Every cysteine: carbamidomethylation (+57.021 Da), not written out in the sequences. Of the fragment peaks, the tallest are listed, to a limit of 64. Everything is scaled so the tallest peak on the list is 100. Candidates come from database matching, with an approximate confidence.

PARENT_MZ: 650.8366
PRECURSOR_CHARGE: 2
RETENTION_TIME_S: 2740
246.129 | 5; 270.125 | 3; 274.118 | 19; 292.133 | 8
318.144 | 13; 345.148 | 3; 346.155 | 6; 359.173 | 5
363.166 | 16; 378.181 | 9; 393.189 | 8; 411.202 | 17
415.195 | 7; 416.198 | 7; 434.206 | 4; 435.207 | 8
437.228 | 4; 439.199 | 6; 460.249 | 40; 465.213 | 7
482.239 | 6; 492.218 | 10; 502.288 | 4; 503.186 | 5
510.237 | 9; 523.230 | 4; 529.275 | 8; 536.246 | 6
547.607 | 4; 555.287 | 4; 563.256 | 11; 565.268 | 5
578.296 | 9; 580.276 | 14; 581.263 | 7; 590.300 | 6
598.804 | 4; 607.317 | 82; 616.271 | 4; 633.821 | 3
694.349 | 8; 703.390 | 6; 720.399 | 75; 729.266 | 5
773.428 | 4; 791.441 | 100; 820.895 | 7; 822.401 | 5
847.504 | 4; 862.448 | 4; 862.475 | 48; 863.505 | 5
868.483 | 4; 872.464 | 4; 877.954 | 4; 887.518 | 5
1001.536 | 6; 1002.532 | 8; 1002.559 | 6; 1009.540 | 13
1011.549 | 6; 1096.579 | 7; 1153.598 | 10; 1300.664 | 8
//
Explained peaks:
460.25  y4
607.32  y5 +F
720.40  y6 +I
791.44  y7 +A
862.48  y8 +A
1009.54  y9 +F
1096.58  y10 +S
1153.60  y11 +G
292.13  b3 +FGS
439.20  b4 +F
510.24  b5 +A
581.26  b6 +A
694.35  b7 +I
1011.55  b10 +FGI
590.30  y5-NH3
703.39  y6-NH3
773.43  y7-H2O
274.12  b3-H2O
492.22  b5-H2O
563.26  b6-H2O
411.20  a4
482.24  a5
1300.66  precursor
363.17  internal GSFA
ID: FGSFAAIFGIDR
Estimated probability: 0.99
PTMs: none | Elemental formula: C62H89N15O16 | Precursor error: -1.9 ppm | Share of listed intensity explained: 70% | Bond coverage: 9 of 11 | Species: Caulobacter vibrioides | Neutral mass: 1299.659 Da | Residues the ladder does not order: G9-I10, D11-R12

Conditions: Sample source (organism): Caulobacter vibrioides NA1000. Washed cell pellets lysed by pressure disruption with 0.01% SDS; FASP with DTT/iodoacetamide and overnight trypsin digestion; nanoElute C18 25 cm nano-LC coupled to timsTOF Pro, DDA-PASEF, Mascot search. Recorded for this sample: strain: NA1000; material: whole cells. Cleavage enzyme: trypsin. Note that the instrument was timsTOF Pro.